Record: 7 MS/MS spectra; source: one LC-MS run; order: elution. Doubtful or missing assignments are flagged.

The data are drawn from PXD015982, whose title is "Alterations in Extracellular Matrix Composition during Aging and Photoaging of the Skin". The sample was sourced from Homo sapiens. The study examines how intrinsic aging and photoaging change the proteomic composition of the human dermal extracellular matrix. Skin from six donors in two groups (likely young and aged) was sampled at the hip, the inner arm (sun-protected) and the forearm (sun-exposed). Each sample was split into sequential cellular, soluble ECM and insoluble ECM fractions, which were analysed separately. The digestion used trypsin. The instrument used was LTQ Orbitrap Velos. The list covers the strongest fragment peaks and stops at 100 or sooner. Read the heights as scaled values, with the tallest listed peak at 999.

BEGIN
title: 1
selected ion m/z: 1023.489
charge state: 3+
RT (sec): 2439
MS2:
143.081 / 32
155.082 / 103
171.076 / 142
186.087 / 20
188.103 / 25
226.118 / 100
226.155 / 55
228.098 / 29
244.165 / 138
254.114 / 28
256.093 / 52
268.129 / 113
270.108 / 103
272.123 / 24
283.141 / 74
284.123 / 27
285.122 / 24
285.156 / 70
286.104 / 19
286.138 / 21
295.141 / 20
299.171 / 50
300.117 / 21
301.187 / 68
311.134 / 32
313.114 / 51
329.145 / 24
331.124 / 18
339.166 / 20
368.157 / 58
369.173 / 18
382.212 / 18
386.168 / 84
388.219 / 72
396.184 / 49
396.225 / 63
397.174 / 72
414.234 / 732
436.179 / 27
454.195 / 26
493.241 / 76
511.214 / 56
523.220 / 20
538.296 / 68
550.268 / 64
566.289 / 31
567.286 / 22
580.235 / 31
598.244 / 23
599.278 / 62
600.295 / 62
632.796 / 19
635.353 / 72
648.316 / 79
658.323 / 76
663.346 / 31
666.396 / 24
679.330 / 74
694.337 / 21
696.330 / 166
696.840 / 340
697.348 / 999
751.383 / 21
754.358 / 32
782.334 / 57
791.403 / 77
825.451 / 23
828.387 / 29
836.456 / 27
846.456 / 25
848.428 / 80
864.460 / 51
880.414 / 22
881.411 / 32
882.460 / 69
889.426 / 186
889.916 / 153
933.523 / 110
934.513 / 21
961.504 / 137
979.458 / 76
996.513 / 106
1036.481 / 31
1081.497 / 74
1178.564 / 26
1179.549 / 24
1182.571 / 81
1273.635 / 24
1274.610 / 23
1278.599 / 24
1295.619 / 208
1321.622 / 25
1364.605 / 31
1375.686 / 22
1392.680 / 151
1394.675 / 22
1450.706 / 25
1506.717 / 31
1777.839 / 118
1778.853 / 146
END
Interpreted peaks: 697.348 [y7]; 414.234 [y4]; 696.840 [y14++]; 1295.619 [y13]; 889.426 [y19++]; 1392.680 [y14]; 1778.853 [y19 iso1]; 171.076 [internal-P[Oxidation]G]; 244.165 [y2]; 1777.839 [y19]; 268.129 [internal-GPP[Oxidation]]; 996.513 [y10]; 155.082 [internal-GP]; 226.118 [internal-PQ]; 386.168 [internal-P[Oxidation]GTGG]; 1182.571 [y12]; 648.316 [y13++]; 493.241 [internal-PP[Oxidation]GPQ]; 283.141 [internal-GPQ]; 679.330 [y7-H2O]; 397.174 [internal-PP[Oxidation]GE]; 882.460 [y9]; 301.187 [y3]; 396.225 [y4-H2O]; 600.295 [y6]; 599.278 [internal-P[Oxidation]GENGK]; 511.214 [internal-PP[Oxidation]GEN]; 226.155 [y2-H2O]; 256.093 [b3-H2O]; 313.114 [b4-H2O]; 864.460 [y9-H2O]; 299.171 [internal-QGL]; 396.184 [internal-P[Oxidation]GPQ]; 143.081 [internal-P[Oxidation]G-CO]; 566.289 [internal-P[Oxidation]GPQGL]; 1506.717 [y16]; 580.235 [b7-H2O]; 254.114 [internal-P[Oxidation]GT-H2O]; 284.123 [internal-PGE]; 1178.564 [b13]; 454.195 [internal-PGEP[Oxidation]G]; 272.123 [internal-P[Oxidation]GT]; 329.145 [internal-P[Oxidation]GTG]; 1278.599 [y13-NH3]; 1273.635 [b14-H2O]; 598.244 [b7]; 825.451 [y8]; 1274.610 [b14-NH3]; 880.414 [y19-H2O++]; 300.117 [internal-P[Oxidation]GE]; 523.220 [b6-H2O]; 186.087 [internal-QG]; 331.124 [b4]
Suggested sequence: GDTGPP[Oxidation]GPQGLQGLP[Oxidation]GTGGPP[Oxidation]GENGKPGEP[Oxidation]GPK (0.70) or none of these (0.30)

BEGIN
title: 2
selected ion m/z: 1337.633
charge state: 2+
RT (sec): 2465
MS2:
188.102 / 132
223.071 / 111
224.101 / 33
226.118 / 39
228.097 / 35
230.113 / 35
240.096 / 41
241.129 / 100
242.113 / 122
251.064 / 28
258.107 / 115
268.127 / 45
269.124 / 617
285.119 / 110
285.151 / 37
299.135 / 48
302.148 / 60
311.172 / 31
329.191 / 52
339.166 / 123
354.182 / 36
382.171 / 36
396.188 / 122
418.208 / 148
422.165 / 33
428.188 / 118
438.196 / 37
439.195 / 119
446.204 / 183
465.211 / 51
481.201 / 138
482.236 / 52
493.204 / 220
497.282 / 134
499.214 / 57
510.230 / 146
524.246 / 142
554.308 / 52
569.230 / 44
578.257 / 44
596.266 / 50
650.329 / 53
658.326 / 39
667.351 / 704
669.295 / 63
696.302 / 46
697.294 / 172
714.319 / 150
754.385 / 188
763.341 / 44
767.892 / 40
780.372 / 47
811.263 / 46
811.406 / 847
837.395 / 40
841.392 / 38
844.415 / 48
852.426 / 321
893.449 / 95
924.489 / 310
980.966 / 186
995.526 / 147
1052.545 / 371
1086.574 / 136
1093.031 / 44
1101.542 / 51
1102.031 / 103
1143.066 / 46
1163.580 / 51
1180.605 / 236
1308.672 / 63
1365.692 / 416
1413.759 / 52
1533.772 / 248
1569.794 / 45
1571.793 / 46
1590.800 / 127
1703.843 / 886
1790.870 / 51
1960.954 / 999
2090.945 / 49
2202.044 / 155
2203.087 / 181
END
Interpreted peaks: 1960.954 [y22]; 1703.843 [y19]; 811.406 [y9]; 667.351 [y7]; 269.124 [internal-PGN]; 1365.692 [y15]; 1052.545 [y12]; 852.426 [y19++]; 924.489 [y10]; 1533.772 [y17]; 1180.605 [y13]; 754.385 [y8]; 980.966 [y22++]; 697.294 [b8-NH3]; 2202.044 [y25]; 714.319 [b8]; 995.526 [y11]; 510.230 [internal-PGNP[Oxidation]GA]; 524.246 [internal-P[Oxidation]GPAGQ]; 497.282 [y5]; 1590.800 [y18]; 339.166 [internal-P[Oxidation]GPA]; 396.188 [internal-P[Oxidation]GPAG]; 242.113 [internal-P[Oxidation]GA]; 439.195 [internal-PGNP[Oxidation]G]; 258.107 [internal-P[Oxidation]GS]; 285.119 [internal-GNP[Oxidation]]; 1308.672 [y14]; 302.148 [b3]; 499.214 [internal-P[Oxidation]GAP[Oxidation]GS]; 650.329 [y7-NH3]; 482.236 [internal-PAGQQ]; 554.308 [y6]; 329.191 [y3]; 1101.542 [y25++]; 1163.580 [y13-NH3]; 1790.870 [y20]; 299.135 [internal-GAP[Oxidation]G]; 696.302 [b8-H2O]; 268.127 [internal-P[Oxidation]GP]; 569.230 [b6-NH3]; 1093.031 [y25-NH3++]; 240.096 [internal-P[Oxidation]GS-H2O]; 226.118 [internal-GPA]; 382.171 [internal-PGNP[Oxidation]]; 228.097 [internal-NP[Oxidation]]
Suggested sequence: GFPGNP[Oxidation]GAP[Oxidation]GSP[Oxidation]GPAGQQGAIGSP[Oxidation]GPAGPR (0.75) or none of these (0.25)

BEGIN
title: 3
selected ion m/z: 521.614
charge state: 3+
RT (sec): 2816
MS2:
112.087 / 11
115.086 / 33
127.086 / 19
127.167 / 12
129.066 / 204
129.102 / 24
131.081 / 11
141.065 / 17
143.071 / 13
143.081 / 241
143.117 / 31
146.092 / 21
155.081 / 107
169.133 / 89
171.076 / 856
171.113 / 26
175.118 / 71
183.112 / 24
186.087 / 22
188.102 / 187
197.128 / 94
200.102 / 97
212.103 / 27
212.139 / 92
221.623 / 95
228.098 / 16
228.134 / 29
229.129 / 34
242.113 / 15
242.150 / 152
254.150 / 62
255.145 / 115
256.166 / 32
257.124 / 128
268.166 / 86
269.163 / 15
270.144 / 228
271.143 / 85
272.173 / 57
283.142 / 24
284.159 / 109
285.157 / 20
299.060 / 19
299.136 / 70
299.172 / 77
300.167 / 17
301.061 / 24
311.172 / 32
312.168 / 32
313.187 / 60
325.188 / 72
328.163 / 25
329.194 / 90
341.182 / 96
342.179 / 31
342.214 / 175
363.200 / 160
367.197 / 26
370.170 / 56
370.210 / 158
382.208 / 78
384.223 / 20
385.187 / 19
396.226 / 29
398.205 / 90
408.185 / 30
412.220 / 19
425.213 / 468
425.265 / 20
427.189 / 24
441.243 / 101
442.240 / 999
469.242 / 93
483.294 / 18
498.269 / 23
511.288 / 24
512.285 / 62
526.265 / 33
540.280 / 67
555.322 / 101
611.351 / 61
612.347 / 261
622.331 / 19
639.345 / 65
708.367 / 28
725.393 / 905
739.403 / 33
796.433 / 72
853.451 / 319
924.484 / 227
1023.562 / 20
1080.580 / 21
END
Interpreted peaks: 442.240 [y4]; 725.393 [y7]; 171.076 [internal-P[Oxidation]G]; 425.213 [y4-NH3]; 853.451 [y9]; 612.347 [y6]; 143.081 [internal-AA]; 270.144 [internal-P[Oxidation]GV]; 924.484 [y10]; 129.066 [b2]; 342.214 [a5]; 363.200 [y7++]; 370.210 [b5]; 242.150 [internal-AGL]; 257.124 [b4]; 255.145 [y2-NH3]; 284.159 [internal-GLP[Oxidation]]; 155.081 [internal-GP]; 555.322 [y5]; 200.102 [b3]; 341.182 [internal-GLP[Oxidation]G]; 221.623 [y4++]; 469.242 [internal-P[Oxidation]GVAGA]; 398.205 [internal-P[Oxidation]GVAG]; 329.194 [y3]; 299.172 [internal-VAGA]; 796.433 [y8]; 175.118 [y1]; 299.136 [internal-GAP[Oxidation]G]; 540.280 [b7]; 639.345 [b8]; 512.285 [y11++]; 611.351 [a8]; 313.187 [internal-AAGL]; 272.173 [y2]; 229.129 [a4]; 115.086 [internal-AA-CO]; 312.168 [y3-NH3]; 143.117 [internal-GL-CO]; 228.134 [internal-GVA]; 708.367 [y7-NH3]; 171.113 [internal-GL]; 1080.580 [y12]; 285.157 [internal-GVAG]; 1023.562 [y11]; 127.086 [internal-GP-CO]; 242.113 [internal-GAP[Oxidation]]; 112.087 [imm(R-NH3)]
Suggested sequence: GAAGLP[Oxidation]GVAGAP[Oxidation]GLP[Oxidation]GPR (0.90)

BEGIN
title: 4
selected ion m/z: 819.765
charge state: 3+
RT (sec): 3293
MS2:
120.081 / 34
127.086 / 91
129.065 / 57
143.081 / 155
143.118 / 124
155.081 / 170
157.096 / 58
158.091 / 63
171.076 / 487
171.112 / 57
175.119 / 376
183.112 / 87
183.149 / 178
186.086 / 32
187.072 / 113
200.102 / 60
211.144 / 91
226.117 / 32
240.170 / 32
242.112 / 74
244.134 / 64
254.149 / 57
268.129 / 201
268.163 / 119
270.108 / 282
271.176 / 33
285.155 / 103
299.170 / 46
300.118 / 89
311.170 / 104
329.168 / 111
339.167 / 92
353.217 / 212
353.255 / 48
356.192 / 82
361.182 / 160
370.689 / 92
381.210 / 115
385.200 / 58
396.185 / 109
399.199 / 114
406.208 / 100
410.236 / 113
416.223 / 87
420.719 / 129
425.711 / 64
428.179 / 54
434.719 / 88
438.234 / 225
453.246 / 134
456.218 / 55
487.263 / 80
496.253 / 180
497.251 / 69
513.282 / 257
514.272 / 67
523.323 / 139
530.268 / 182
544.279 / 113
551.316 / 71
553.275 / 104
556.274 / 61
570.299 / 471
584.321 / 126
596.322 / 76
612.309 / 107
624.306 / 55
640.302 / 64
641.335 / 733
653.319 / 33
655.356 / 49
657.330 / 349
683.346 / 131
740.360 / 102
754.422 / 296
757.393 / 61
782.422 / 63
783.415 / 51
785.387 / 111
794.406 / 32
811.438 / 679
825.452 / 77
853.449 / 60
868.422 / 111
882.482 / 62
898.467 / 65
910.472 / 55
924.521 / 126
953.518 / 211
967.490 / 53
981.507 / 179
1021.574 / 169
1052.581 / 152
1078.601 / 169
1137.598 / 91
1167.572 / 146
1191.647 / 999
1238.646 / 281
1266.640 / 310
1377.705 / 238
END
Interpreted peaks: 1191.647 [y13]; 641.335 [y7]; 811.438 [y9]; 171.076 [internal-P[Oxidation]G]; 570.299 [y6]; 175.119 [y1]; 1266.640 [b14]; 754.422 [y8]; 1238.646 [a14]; 513.282 [b5]; 1377.705 [y15]; 438.234 [internal-P[Oxidation]GPLG]; 953.518 [a11]; 268.129 [internal-P[Oxidation]GP]; 496.253 [b5-NH3]; 981.507 [b11]; 183.149 [internal-PL-CO]; 155.081 [internal-GP]; 1021.574 [y11]; 1078.601 [y12]; 143.081 [internal-P[Oxidation]G-CO]; 683.346 [b7]; 924.521 [y10]; 143.118 [internal-GL-CO]; 268.163 [internal-GPL]; 381.210 [internal-P[Oxidation]GPL]; 399.199 [y4-NH3]; 187.072 [b2]; 553.275 [y6-NH3]; 285.155 [internal-GVAG]; 339.167 [internal-AGPP[Oxidation]]; 1137.598 [b13]; 211.144 [internal-PL]; 127.086 [internal-GP-CO]; 300.118 [internal-GEP[Oxidation]]; 416.223 [y4]; 825.452 [a9]; 596.322 [y13++]; 242.112 [internal-P[Oxidation]GA]; 551.316 [internal-P[Oxidation]GPLGI]; 158.091 [y1-NH3]; 782.422 [b8]; 882.482 [a10]; 853.449 [b9]; 200.102 [y4-NH3++]; 157.096 [internal-GV]; 129.065 [internal-AG]; 171.112 [internal-GL]; 624.306 [y7-NH3]; 910.472 [b10]; 655.356 [a7]; 299.170 [internal-VAGA]; 226.117 [internal-AGP]; 794.406 [y9-NH3]
Suggested sequence: GERGLP[Oxidation]GVAGAVGEP[Oxidation]GPLGIAGPP[Oxidation]GAR (0.70) or none of these (0.30)

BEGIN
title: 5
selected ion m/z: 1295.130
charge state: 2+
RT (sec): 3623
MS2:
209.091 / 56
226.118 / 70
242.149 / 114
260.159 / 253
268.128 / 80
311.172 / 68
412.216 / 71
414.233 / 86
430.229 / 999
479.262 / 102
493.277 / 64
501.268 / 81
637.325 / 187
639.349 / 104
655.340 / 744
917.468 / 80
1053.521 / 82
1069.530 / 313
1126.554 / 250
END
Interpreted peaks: 430.229 [y4]; 655.340 [y7]; 1069.530 [y11]; 260.159 [y2]; 1126.554 [y12]; 242.149 [y2-H2O]; 479.262 [internal-PVGPAG]; 501.268 [y5]; 917.468 [y21++]; 268.128 [internal-GPP[Oxidation]]; 412.216 [y4-H2O]; 226.118 [internal-GPA]; 311.172 [internal-GPVG]; 493.277 [internal-PAGPIG]
Suggested sequence: GSDGSVGPVGPAGPIGSAGPP[Oxidation]GFPGAP[Oxidation]GP[Oxidation]K (0.35) or none of these (0.65)

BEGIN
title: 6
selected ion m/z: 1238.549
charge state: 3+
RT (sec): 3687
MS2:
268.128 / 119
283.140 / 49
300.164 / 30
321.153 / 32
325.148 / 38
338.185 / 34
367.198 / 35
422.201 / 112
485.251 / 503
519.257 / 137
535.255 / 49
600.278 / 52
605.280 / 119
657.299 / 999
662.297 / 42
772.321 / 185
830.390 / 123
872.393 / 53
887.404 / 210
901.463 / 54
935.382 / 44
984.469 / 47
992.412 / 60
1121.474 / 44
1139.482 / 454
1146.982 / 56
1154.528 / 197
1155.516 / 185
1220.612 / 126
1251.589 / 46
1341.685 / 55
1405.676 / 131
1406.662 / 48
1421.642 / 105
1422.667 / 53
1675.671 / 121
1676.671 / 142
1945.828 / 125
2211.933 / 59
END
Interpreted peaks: 657.299 [y5]; 485.251 [y3]; 1139.482 [y9]; 887.404 [b10]; 1154.528 [b13]; 772.321 [y6]; 1676.671 [y15 iso1]; 519.257 [internal-PP[Oxidation]GPPG]; 1405.676 [b16]; 830.390 [b9]; 1675.671 [y15]; 268.128 [internal-GPP[Oxidation]]; 605.280 [b6]; 422.201 [internal-P[Oxidation]GPPG]; 992.412 [y8]; 2211.933 [y21]; 600.278 [y4]; 283.140 [b3]; 535.255 [internal-PP[Oxidation]GPP[Oxidation]G]; 984.469 [b11]; 1251.589 [b14]; 935.382 [y7]; 1121.474 [y9-H2O]; 662.297 [b7]; 325.148 [internal-GPP[Oxidation]G]; 367.198 [internal-PP[Oxidation]GV]; 338.185 [y2]; 321.153 [y2-NH3]
Suggested sequence: GPQGHQGPAGPP[Oxidation]GPPGPP[Oxidation]GPP[Oxidation]GVSGGGYDFGYDGDFYR (0.35) or GPQGHQGPAGPP[Oxidation]GPP[Oxidation]GPP[Oxidation]GPPGVSGGGYDFGYDGDFYR (0.35) or none of these (0.30)
Positional isomers that this scan does not fully resolve.

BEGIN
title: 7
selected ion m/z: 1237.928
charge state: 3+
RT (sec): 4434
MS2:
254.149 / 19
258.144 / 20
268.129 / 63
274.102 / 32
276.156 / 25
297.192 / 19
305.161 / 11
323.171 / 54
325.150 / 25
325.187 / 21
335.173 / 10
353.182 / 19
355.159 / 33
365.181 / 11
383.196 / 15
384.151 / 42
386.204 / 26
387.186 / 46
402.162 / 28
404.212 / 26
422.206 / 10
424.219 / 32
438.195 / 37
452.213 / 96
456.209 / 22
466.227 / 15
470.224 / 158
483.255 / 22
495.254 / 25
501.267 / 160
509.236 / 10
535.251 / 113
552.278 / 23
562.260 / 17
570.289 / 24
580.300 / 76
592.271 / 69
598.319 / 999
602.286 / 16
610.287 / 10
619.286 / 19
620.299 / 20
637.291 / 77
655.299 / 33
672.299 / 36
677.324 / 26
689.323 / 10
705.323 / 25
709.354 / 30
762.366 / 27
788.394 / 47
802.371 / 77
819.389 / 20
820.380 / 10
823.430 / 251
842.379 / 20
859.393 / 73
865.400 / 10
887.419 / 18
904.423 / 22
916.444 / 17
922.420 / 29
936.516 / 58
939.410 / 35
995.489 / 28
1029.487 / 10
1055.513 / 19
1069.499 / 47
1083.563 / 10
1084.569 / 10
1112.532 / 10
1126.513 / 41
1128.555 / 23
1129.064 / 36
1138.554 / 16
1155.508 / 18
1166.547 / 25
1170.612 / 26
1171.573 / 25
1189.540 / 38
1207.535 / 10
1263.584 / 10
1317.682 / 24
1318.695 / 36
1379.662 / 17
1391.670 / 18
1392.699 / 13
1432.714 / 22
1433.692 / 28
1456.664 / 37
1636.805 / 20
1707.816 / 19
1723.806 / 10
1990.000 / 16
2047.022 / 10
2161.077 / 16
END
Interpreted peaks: 598.319 [y5]; 823.430 [y7]; 501.267 [y4]; 535.251 [internal-PP[Oxidation]GP[Oxidation]PG]; 452.213 [internal-PPQE]; 637.291 [b8-H2O]; 580.300 [y5-H2O]; 268.129 [internal-GPP[Oxidation]]; 936.516 [y8]; 323.171 [internal-PQP]; 387.186 [y3-NH3]; 384.151 [b5-H2O]; 1189.540 [b14]; 438.195 [internal-P[Oxidation]GP[Oxidation]PG]; 1456.664 [b17]; 1129.064 [y21++ iso1]; 1318.695 [y11 iso1]; 655.299 [b8]; 355.159 [internal-PQE]; 274.102 [b3]; 709.354 [y6-NH3]; 922.420 [b11]; 402.162 [b5]; 1170.612 [y10]; 386.204 [y3-H2O]; 404.212 [y3]; 677.324 [internal-PQPPQE]; 325.150 [internal-GPP[Oxidation]G]; 276.156 [y2]; 1317.682 [y11]; 1128.555 [y21++]; 1432.714 [y12]; 904.423 [b11-H2O]; 483.255 [y4-H2O]; 325.187 [internal-AGPV]; 258.144 [y2-H2O]; 1636.805 [y14]; 1707.816 [y15]; 254.149 [internal-GPV]; 353.182 [internal-PPSA]; 365.181 [internal-PGP[Oxidation]P]; 1723.806 [b20]; 1084.569 [y9 iso1]; 865.400 [b10]; 1083.563 [y9]
Suggested sequence: TGDAGPVGPP[Oxidation]GP[Oxidation]PGP[Oxidation]PGP[Oxidation]PGPPSAGFDFSFLPQPPQEK (0.15) or TGDAGPVGP[Oxidation]PGPP[Oxidation]GP[Oxidation]PGP[Oxidation]PGPPSAGFDFSFLPQPPQEK (0.15) or TGDAGPVGP[Oxidation]PGP[Oxidation]PGPP[Oxidation]GP[Oxidation]PGPPSAGFDFSFLPQPPQEK (0.15) or TGDAGPVGP[Oxidation]PGP[Oxidation]PGP[Oxidation]PGPP[Oxidation]GPPSAGFDFSFLPQPPQEK (0.15) or none of these (0.40)
Positional isomers that this scan does not fully resolve.